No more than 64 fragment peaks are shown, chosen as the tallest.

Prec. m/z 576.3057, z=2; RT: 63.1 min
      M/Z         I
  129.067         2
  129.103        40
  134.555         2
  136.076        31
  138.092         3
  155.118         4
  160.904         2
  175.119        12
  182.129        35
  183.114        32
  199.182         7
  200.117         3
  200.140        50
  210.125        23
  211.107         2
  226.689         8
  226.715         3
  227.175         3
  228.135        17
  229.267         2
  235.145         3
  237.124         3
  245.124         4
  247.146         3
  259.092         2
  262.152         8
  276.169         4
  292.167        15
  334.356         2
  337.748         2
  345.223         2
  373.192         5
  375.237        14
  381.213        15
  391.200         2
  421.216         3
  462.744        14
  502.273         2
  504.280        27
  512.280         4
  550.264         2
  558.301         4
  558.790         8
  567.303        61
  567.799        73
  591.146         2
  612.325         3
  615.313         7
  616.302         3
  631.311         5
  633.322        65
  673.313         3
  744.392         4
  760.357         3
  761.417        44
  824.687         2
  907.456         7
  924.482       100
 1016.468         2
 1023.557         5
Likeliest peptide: QVYKEEISR
Confidence in the match: 99%
Runners-up: none found
Modifications: none | Elemental formula: C50H82N14O17 | Calculated mass: 1150.5982 Da | Precursor mass error: -1.2 ppm | Matched intensity: 76% | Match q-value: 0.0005 | Source protein: Transcription factor A, mitochondrial (TFAM, Q00059) | Species: Homo sapiens | Observed mass: 1150.597 Da | Specificity: one end was not made by the enzyme
Peak labels: Y immonium 136.076; y1 175.119; a2 200.140; b2-18 210.125; b2-17 211.107; b2 228.135; y2-17 245.124; internal EE 259.092; y2 262.152; internal YK 292.167; b3-18 373.192; y3 375.237; y6(2+) 381.213; b3 391.200; y7(2+) 462.744; b4-17 502.273; y4 504.280; y8(2+) 512.280; precursor-18(2+) 567.303; precursor-17(2+) 567.799; y5-18 615.313; y5-17 616.302; b5-17 631.311; y5 633.322; y6-17 744.392; b6-17 760.357; y6 761.417; y7-17 907.456; y7 924.482; y8 1023.557

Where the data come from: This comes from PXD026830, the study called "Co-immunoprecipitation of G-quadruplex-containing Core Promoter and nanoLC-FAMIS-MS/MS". The sample under study is from Homo sapiens. Sample conditions: strain: HEK293T; material: nuclear extract; extract: pull-down with biotinylated G4-containing core promoter DNA; treatment: vehicle (DMSO). Proteins were digested with trypsin. MS/MS on Orbitrap Exploris 480, fragmentation by HCD.